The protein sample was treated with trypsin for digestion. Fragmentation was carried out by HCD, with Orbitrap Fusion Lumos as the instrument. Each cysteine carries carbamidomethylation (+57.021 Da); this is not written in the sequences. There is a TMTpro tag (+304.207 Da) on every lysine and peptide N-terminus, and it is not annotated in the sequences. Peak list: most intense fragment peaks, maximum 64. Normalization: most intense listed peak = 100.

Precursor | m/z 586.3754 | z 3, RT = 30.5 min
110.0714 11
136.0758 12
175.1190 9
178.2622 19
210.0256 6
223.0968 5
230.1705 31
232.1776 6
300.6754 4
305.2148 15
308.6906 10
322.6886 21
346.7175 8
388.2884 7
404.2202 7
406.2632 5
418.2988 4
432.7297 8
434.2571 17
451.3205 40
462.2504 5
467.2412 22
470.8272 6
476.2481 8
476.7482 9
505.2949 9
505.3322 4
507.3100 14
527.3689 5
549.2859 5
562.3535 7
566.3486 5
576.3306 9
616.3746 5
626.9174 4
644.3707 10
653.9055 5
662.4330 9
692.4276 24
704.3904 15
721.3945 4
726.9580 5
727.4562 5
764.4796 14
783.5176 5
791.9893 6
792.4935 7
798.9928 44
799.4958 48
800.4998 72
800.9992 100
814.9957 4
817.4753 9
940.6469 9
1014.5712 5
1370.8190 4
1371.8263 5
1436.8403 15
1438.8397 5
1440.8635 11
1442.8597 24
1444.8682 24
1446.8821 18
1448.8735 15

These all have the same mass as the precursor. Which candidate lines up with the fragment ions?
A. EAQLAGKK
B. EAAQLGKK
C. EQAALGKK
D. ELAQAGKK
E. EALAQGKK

B - EAAQLGKK. Matched ions (b and y): 9 for A, 12 for B, 9 for C, 7 for D and 9 for E.

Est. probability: 0.99
Annotated peaks: y1 451.3205 | y3 940.6469 | y3²⁺ 470.8272 | y4²⁺ 527.3689 | y6²⁺ 626.9174 | y7²⁺ 662.4330 | b1 434.2571 | b2 505.2949 | b3 576.3306 | b4 704.3904 | b5 817.4753 | b7²⁺ 653.9055 | a1 406.2632 | intact tag 305.2148